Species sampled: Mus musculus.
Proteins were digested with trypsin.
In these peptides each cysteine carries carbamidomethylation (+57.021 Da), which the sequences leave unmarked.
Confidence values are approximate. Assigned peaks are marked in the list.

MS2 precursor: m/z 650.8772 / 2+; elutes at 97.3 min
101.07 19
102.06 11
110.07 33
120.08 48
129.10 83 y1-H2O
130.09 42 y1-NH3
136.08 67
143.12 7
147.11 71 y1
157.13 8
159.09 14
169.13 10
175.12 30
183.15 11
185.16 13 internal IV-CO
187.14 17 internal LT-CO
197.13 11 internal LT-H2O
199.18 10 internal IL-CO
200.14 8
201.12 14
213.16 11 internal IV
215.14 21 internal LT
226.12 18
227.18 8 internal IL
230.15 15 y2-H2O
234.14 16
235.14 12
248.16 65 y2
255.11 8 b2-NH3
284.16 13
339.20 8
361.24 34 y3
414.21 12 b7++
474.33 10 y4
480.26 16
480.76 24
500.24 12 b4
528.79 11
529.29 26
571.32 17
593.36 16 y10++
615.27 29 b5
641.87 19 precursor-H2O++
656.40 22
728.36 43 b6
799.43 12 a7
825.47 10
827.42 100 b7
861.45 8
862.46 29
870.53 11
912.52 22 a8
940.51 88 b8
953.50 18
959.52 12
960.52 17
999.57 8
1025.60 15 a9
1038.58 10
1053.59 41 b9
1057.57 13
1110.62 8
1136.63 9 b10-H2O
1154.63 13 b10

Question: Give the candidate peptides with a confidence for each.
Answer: DRLDDIVILTK, probability 0.99

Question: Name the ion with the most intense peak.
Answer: m/z 827.42: b7, the first 7 residues (DRLDDIV), charge 1+.

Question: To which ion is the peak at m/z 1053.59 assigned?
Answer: The ion b9 accounts for m/z 1053.59: the first 9 residues (DRLDDIVIL), charge 1+.

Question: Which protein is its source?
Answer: LysM and putative peptidoglycan-binding domain-containing protein 3 (Lysmd3, Q99LE3), residues 57 to 67.